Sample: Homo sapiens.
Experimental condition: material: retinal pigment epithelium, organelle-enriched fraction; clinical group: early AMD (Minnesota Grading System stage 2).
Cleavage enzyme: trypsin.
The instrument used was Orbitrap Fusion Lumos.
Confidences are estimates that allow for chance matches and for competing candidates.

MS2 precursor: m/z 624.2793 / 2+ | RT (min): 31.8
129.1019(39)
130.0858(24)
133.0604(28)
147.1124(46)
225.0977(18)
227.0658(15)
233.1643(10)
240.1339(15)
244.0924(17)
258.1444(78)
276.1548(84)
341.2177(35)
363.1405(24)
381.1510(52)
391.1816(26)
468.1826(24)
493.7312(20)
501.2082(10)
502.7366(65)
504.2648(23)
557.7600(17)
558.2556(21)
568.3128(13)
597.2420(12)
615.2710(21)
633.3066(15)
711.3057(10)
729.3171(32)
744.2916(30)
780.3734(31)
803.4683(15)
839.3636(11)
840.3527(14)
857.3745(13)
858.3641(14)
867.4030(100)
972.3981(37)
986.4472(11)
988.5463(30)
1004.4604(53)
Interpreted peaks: 147.1124 y1, 276.1548 y2, 391.1816 y3, 504.2648 y4, 633.3066 y5, 780.3734 y6, 867.4030 y7, 1004.4604 y8, 502.7366 y8^2+, 244.0924 b2, 381.1510 b3, 468.1826 b4, 744.2916 b6, 857.3745 b7, 972.3981 b8, 129.1019 y1-H2O, 130.0858 y1-NH3, 258.1444 y2-H2O, 986.4472 y8-H2O, 493.7312 y8-H2O^2+, 557.7600 y9-H2O^2+, 558.2556 y9-NH3^2+, 227.0658 b2-NH3, 363.1405 b3-H2O, 597.2420 b5-H2O, 839.3636 b7-H2O, 840.3527 b7-NH3, 615.2710 precursor-H2O^2+, 225.0977 int HS, 501.2082 int HSFE
Hits:
#1 DQHSFELDEK - confident
Modifications: none
Molecular formula: C53H78N14O21
Intensity explained: 82%
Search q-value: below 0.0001
Source protein: Atlastin-3 (ATL3, Q6DD88)
Measured neutral mass: 1246.544 Da